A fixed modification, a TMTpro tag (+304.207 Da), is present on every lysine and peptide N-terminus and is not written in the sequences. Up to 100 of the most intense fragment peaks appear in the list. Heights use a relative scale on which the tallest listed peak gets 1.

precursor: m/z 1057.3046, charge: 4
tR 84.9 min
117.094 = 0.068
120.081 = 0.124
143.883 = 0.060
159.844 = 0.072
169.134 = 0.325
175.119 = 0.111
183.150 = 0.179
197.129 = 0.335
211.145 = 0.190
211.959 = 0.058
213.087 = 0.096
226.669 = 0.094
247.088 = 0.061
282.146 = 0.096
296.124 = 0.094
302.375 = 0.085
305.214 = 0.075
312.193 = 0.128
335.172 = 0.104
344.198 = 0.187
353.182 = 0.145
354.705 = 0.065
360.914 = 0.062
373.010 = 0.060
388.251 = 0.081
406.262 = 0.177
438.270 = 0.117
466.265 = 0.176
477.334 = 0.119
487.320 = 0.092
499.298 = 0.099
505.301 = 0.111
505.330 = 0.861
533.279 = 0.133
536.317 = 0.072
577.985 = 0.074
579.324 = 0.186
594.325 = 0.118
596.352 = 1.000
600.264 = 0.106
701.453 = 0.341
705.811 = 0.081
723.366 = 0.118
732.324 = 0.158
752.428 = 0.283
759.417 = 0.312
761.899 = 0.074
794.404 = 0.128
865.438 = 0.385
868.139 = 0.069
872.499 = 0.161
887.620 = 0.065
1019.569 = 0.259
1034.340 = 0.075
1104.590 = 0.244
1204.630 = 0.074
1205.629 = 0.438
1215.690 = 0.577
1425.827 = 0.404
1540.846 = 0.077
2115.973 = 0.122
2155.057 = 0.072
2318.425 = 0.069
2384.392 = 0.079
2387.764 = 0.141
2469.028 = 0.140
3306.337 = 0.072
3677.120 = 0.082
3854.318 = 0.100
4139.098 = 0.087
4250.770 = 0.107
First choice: TVPVSSNDTPPSALQEAAPLTSSMDPLPVFLYPPVQR (prob. 90%)
Formula: C184[13C]7H302N44[15N]2O59S
Monoisotopic mass: 4225.1942 Da
Error: -1.1 ppm
Matched intensity: 66%
Backbone bonds with an ion: 14 of 36
Observed mass: 4225.189 Da
Stretches of unproven order: P3-V4, S5-D8, P10-M24, P26-L27, P28-V29, P34-Q36
Fragment annotation:
  596.352 y5
  505.330 b2
  1215.690 y10
  1205.629 b9
  1425.827 y12
  701.453 b4
  197.129 int VP
  169.134 int VP-CO
  759.417 y6
  1019.569 y8
  1104.590 b8
  211.145 int PL
  344.198 int PVF
  579.324 y5-NH3
  183.150 int PL-CO
  406.262 b1
  466.265 int PPSAL
  872.499 y7
  353.182 int PPSA
  312.193 int PLT
  120.081 immonium F
  477.334 a2
  594.325 int PPSALQ
  175.119 y1
  600.264 int PVSSND
  499.298 y4
  213.087 int DP
  282.146 int PPS
  487.320 b2-H2O
  1540.846 y13
  305.214 intact tag

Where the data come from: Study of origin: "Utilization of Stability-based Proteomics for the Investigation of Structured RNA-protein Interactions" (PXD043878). Biological source: Homo sapiens. LNCaP nuclear lysates treated with RNA ligands; SPROX, TPP or triple helix pulldown; iFASP digestion, TMT 16-plex labelling, offline C18 cleanup; LC-MS/MS on Orbitrap Exploris 480. Conditions of this sample: strain: LNCaP; material: nuclear lysate. Cleavage enzyme: trypsin. Note that the data were acquired on Orbitrap Exploris 480 with HCD fragmentation.